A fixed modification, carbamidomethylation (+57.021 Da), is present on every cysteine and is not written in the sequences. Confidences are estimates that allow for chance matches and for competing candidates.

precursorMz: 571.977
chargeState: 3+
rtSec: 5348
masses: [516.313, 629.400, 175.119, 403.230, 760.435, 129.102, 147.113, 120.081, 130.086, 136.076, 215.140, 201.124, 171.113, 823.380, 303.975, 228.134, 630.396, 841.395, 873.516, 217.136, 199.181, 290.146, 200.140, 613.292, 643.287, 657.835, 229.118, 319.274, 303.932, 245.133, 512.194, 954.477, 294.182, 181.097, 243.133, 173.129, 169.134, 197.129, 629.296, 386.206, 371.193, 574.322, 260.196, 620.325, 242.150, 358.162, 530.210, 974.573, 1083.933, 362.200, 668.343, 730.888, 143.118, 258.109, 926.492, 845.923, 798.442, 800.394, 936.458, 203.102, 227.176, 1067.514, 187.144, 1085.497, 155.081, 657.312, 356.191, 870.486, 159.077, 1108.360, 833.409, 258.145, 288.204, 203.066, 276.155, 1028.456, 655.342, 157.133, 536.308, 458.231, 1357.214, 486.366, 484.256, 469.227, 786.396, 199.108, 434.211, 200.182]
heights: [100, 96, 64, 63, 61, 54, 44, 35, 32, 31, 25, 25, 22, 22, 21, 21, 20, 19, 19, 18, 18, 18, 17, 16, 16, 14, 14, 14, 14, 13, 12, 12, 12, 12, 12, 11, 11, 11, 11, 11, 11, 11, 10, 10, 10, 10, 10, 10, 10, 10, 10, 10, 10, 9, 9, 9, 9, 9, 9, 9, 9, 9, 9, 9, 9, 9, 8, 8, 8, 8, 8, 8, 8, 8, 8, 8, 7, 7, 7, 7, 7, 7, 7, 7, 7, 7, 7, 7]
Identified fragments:
| m/z | ion |
|---|---|
| 516.313 | y4 |
| 629.400 | y5 |
| 175.119 | y1 |
| 403.230 | y3 |
| 760.435 | y6 |
| 171.113 | b2 |
| 823.380 | b8-H2O |
| 841.395 | b8 |
| 873.516 | y7 |
| 290.146 | y2 |
| 643.287 | b6 |
| 954.477 | b9 |
| 386.206 | y3-NH3 |
| 358.162 | internal-DLE |
| 974.573 | y8 |
| 143.118 | a2 |
| 936.458 | b9-H2O |
| 1067.514 | b10-H2O |
| 258.145 | a3 |
| 536.308 | y9 2+ |
Sequence: LGDDLEPTLMLLLDR (confident, 98%)
Modified residues: none | Calculated monoisotopic mass: 1712.9019 Da | Explained intensity: 40% | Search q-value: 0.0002 | Protein match: Cullin-associated NEDD8-dissociated protein 2 (Cand2, Q6ZQ73) | Position in protein: 605-619 | Organism: Mus musculus | Precursor neutral mass: 1712.909 Da

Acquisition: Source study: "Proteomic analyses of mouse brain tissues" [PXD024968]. Taxonomy: Mus musculus. The study examines brain proteome changes in a creatine transporter (Slc6a8) knockout mouse model of creatine transporter deficiency and the effect of intranasal dodecyl creatine ester treatment. Label-free proteomics was done on cortex, hippocampus, cerebellum, brain stem and muscle from wild-type, vehicle-treated knockout and treated knockout mice (8 per group). This run set holds vehicle-treated knockout and wild-type mice. Protease: trypsin. Acquisition: HCD on Q Exactive HF.